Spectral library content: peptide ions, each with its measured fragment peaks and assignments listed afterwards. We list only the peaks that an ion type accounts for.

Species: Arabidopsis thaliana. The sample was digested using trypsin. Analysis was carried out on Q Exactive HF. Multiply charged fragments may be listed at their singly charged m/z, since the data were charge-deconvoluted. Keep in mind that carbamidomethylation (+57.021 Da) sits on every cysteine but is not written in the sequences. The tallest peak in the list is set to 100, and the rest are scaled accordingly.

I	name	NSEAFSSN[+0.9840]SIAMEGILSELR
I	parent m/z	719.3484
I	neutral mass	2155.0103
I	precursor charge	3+
MZ         RA         ion
174.087    6          a2
175.119    18         y1
201.124    8          internal SI
202.082    20         b2
261.090    8          internal ME
288.203    24         y2
313.113    6          b3-18
318.110    7          internal MEG
331.124    24         b3
402.161    19         b4
417.245    15         y3
504.278    68         y4
531.221    5          b5-18
549.228    13         b5
617.361    91         y5
618.247    6          b6-18
636.259    5          b6
705.286    7          b7-18
730.444    19         y6
787.468    100        y7
898.504    7          y8-18
907.339    16         b9-18
916.510    59         y8
925.345    7          b9
1020.427   12         b10-18
1047.550   53         y9
1091.455   9          b11-18
1109.468   13         b11
1118.586   37         y10
1231.678   6          y11
1426.573   6          b14
Match probability: 90%
Other candidates: NSEAFSSNSIAMEGILSELR at M+1 - 5%

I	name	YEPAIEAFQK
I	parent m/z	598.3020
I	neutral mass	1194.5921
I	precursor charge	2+
MZ         RA         ion
84.045     2          imm(E-18)
84.081     3          imm(K-17)
86.097     8          imm(L/I)
101.071    2          imm(Q)
102.055    2          imm(E)
120.081    9          imm(F)
129.102    5          y1-18
130.086    2          y1-17
136.076    31         imm(Y)
141.102    8          internal PA-28
147.113    5          y1
169.097    17         internal PA
257.160    1          y2-18
258.145    2          y2-17
265.118    41         a2
275.171    2          y2
276.134    1          internal FQ
282.181    3          internal PAI
293.112    17         b2
314.172    1          internal AIE
411.224    4          internal EPAI
422.240    4          y3
443.737    1          y8-17^2
482.258    4          internal PAIEA
493.277    6          y4
604.307    2          y5-18
622.320    11         y5
629.331    4          internal PAIEAF
735.404    16         y6
806.439    11         y7
903.493    100        y8
Match probability: 99%

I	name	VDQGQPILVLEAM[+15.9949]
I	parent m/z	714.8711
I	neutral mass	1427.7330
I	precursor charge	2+
MZ         RA         ion
101.071    8          imm(Q)
102.055    4          imm(E)
166.053    84         y1
173.092    20         y2-64
183.149    9          internal PI-28
185.164    6          internal LV-28
186.087    8          internal QG
211.144    9          internal PI
213.160    11         internal LV
215.103    6          b2
215.139    4          internal LE-28
237.090    100        y2
243.134    14         internal LE
244.093    10         internal DQ
314.144    7          internal QGQ
314.173    6          internal LEA
324.228    23         internal PIL
326.242    4          internal ILV
342.202    7          internal VLE
343.161    12         b3
348.122    33         y3-18
366.133    10         y3
400.182    8          b4
413.241    6          internal VLEA
423.296    29         internal PILV
429.172    16         internal DQGQ
455.288    4          internal LVLE
479.215    33         y4
510.229    6          b5-18
511.215    5          b5-17
528.239    24         b5
536.381    11         internal PILVL
578.286    15         y5
665.423    15         internal PILVLE
691.369    7          y6
738.376    9          b7
851.464    25         b8
901.507    13         y8
933.498    4          b9-17
950.531    18         b9
Match probability: 99%